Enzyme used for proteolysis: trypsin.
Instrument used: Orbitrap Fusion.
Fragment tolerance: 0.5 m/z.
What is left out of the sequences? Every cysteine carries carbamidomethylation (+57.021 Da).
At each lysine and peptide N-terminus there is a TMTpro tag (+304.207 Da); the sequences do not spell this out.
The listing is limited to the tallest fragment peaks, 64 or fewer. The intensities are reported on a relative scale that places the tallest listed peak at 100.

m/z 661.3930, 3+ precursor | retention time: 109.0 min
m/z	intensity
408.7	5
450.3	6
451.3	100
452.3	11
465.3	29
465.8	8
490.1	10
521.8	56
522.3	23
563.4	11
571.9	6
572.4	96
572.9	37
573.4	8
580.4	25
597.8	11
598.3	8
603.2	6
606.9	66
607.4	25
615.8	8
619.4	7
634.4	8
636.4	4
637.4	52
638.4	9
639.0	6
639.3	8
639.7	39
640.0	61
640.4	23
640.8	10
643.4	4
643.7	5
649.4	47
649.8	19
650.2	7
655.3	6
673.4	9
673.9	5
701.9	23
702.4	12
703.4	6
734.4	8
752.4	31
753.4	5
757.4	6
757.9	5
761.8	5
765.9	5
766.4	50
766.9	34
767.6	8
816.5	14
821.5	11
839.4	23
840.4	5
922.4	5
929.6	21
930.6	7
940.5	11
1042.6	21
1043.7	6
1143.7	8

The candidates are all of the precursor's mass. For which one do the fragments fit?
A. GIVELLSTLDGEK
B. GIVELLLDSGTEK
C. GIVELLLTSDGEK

It's C: GIVELLLTSDGEK. A count of matched b and y ions gives 8 for A, 8 for B and 12 for C.

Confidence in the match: 99%
Fragment annotation:
y1 451.3
y2 580.4
y3 637.4
y4 752.4
y5 839.4
y6 940.5
y9^2+ 640.4
b5 816.5
b6 929.6
b6^2+ 465.3
b7 1042.6
b7^2+ 521.8
b8 1143.7
b8^2+ 572.4
b9^2+ 615.8
b10^2+ 673.4
b11^2+ 701.9
b12^2+ 766.4
y3-H2O 619.4
y4-H2O 734.4
y5-H2O 821.5
y6-H2O 922.4
b9-H2O^2+ 606.9
b12-H2O^2+ 757.4
y2-NH3 or b8-H2O^2+ 563.4
y1 isotope 452.3
y3 isotope 638.4
y4 isotope 753.4
y5 isotope 840.4
b6 isotope 930.6
b7 isotope 1043.7